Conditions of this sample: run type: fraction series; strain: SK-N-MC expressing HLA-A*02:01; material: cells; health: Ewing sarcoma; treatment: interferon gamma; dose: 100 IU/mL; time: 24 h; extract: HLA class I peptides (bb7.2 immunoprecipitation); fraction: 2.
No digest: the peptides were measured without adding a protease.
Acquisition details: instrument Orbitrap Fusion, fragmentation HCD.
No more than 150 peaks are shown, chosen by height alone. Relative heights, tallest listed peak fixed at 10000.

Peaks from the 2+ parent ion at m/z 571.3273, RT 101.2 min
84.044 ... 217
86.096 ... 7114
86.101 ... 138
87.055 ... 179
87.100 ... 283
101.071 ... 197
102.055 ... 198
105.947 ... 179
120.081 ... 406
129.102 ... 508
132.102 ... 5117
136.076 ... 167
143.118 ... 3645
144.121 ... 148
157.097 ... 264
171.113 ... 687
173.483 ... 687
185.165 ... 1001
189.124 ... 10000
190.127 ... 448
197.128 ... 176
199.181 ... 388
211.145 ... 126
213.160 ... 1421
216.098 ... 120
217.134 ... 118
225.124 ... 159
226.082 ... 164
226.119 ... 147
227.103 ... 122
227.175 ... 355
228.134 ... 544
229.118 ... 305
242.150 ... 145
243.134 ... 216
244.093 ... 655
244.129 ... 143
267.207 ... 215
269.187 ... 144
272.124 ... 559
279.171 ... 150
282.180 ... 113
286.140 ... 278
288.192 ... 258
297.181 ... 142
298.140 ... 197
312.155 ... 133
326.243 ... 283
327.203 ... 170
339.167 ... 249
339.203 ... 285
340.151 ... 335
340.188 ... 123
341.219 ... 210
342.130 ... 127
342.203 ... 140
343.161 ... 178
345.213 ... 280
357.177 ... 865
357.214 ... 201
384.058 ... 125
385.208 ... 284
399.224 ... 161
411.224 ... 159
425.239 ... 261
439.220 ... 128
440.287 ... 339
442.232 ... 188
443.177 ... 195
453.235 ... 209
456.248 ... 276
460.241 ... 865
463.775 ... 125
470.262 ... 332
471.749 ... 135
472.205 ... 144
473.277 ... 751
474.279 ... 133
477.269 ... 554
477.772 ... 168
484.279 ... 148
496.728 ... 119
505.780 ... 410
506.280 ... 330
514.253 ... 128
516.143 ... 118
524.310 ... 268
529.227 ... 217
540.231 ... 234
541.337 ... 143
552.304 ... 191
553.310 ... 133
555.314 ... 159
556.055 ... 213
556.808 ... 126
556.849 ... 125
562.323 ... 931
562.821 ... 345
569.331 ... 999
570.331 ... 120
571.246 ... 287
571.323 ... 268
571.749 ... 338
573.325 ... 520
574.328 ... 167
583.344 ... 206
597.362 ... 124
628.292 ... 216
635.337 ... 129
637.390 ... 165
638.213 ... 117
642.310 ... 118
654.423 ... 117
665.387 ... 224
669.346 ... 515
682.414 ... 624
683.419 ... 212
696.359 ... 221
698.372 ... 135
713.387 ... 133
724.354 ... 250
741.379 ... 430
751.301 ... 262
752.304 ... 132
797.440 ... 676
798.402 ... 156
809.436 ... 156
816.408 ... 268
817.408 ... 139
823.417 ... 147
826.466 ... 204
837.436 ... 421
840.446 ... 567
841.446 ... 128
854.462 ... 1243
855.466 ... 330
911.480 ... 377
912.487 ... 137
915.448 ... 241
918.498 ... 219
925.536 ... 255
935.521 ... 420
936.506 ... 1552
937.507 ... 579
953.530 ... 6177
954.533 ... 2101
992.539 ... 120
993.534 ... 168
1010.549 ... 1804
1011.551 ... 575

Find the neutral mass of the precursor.
1140.640 Da, the result of (m/z minus 1.00728) times 2.

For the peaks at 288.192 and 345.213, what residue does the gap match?
The match is glycine (G): gap 57.021, residue mass 57.021.

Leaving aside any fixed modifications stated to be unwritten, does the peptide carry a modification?
Modifications to report: none.

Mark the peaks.
84.044 immonium E-H2O
86.096 immonium L/I
87.055 immonium N
87.100 immonium L/I M+1
102.055 immonium E
129.102 int(GV-CO)
132.102 y1
157.097 int(GV)
171.113 y2-H2O
185.165 a2
189.124 y2
190.127 y2 M+1
199.181 int(LL-CO)
213.160 b2
216.098 int(NE-CO)
225.124 int(EL-H2O)
226.082 int(NE-H2O)
227.175 int(LL)
228.134 int(LN)
229.118 int(LD)
243.134 int(EL)
244.093 int(NE)
272.124 int(DGV)
286.140 int(LDG)
288.192 y3
326.243 b3
327.203 y4-H2O
339.167 int(LNE-H2O)
341.219 int(LLN)
345.213 y4
357.177 int(LNE)
385.208 int(LDGV)
440.287 b4
442.232 y5-H2O
460.241 y5
470.262 int(LLNE)
472.205 int(NELD)
541.337 a5
552.304 b5-NH3
553.310 b5-NH3 M+1
555.314 y6-H2O
562.323 precursor-H2O^2
562.821 precursor-H2O^2 M+1
569.331 b5
570.331 b5 M+1
571.323 precursor^2
573.325 y6
574.328 y6 M+1
654.423 a6
665.387 b6-NH3
682.414 b6
683.419 b6 M+1
797.440 b7
798.402 y8-H2O
816.408 y8
817.408 y8 M+1
826.466 a8
837.436 b8-NH3
854.462 b8
855.466 b8 M+1
911.480 y9-H2O
912.487 y9-H2O M+1
925.536 a9
935.521 b9-H2O
936.506 b9-NH3
937.507 b9-NH3 M+1
953.530 b9
954.533 b9 M+1
992.539 b10-H2O
993.534 b10-NH3
1010.549 b10
1011.551 b10 M+1

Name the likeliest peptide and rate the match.
VLLNELDGVGL - 99%

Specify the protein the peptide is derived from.
ATPase family gene 2 protein homolog B (AFG2B, Q9BVQ7), residues 589 to 599.

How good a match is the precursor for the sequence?
Since the calculated m/z is 571.3268, the error works out to +0.9 ppm.

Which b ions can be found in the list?
b2, b3, b4, b5, b6, b7, b8, b9 and b10.

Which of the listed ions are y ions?
y1, y2, y3, y4, y5, y6 and y8.